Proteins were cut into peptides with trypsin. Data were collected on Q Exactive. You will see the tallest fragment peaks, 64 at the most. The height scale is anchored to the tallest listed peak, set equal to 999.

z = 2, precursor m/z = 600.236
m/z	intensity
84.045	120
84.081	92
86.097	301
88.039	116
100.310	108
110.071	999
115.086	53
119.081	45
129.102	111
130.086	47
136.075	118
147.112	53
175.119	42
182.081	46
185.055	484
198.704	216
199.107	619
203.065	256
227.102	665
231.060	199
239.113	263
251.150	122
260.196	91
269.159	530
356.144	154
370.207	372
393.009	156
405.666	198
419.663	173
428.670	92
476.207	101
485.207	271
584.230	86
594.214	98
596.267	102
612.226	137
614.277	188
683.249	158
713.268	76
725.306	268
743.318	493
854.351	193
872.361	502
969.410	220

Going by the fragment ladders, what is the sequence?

The precursor has m/z 600.236 and charge 2+, which gives a neutral mass of 1198.457 Da.

For the y series, read from the C-terminus and start from water plus a proton (19.018):
y2 269.159: +250.141 = tentatively H + L/I, order unknown
y3 370.207: +101.048 = T
y5 614.277: +244.070 = tentatively D + E, or M(+15.99) + P, order unknown
y6 743.318: +129.041 = E
y7 872.361: +129.043 = E
y8 969.410: +97.049 = P
From the last y ion up to MH+: 230.05 = a gap consistent with D + D

These singly charged ions give only part of the sequence: [230.05 Da]PEE[244.070 Da]T[250.141 Da].

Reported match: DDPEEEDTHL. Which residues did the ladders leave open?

DD accounts for the 230.05 gap (calc. 230.054).
ED accounts for the 244.070 gap (calc. 244.070).
HL accounts for the 250.141 gap (calc. 250.143).
Total: 1198.463 Da calculated, 1198.457 Da from the precursor.

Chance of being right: 0.99
Fragment annotation: immonium E-H2O (84.05); immonium L/I (86.10); a1 (88.04); immonium H (110.07); int PE-CO (199.11); a2 (203.07); int PE (227.10); b2 (231.06); int TH (239.11); y2-H2O (251.15); y2 (269.16); int PEE (356.14); y3 (370.21); y8-H2O(2+) (476.21); y8(2+) (485.21); y5-H2O (596.27); y5 (614.28); y6-H2O (725.31); y6 (743.32); y7-H2O (854.35); y7 (872.36); y8 (969.41)